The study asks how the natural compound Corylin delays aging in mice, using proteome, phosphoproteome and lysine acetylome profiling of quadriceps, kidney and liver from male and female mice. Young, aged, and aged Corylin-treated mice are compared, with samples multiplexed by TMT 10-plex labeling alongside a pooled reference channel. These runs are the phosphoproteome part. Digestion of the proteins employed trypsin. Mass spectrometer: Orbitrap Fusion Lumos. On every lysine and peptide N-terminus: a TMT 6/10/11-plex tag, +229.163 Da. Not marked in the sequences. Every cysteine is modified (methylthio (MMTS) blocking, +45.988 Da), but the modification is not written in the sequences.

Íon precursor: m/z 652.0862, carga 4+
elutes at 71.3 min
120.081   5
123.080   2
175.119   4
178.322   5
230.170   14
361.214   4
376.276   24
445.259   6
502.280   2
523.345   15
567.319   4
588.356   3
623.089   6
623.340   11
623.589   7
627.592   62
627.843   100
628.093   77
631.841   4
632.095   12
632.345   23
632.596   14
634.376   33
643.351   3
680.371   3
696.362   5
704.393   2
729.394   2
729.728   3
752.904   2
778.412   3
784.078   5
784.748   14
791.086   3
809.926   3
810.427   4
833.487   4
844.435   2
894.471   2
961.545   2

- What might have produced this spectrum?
  TSFRVS[Phospho]NLEEGKSYFFR
Match probability: 98%
Runners-up: none

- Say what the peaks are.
  p-H3PO4(4+) iso1	627.843
p-H3PO4(4+) iso2	628.093
p-H3PO4(4+)	627.592
whole tag	230.170
b(9)-H3PO4(2+)	623.340
b(6)-H3PO4(2+)	445.259
imm. F	120.081
y(9)(2+)	696.362
b(4)(2+)	361.214
y(1)	175.119
y(7)(2+)	567.319
y(8)(2+)	631.841
y(11)(2+) iso1	810.427
y(11)(2+)	809.926
y(12)-H3PO4(2+)	844.435
b(4)-NH3	704.393
y(10)(2+)	752.904

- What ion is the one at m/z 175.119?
  The ion at m/z 175.119 is y(1), corresponding to the last residue (R), charge 1+.

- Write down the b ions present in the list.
  b4.

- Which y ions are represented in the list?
  y1, y7, y8, y9, y10 and y11.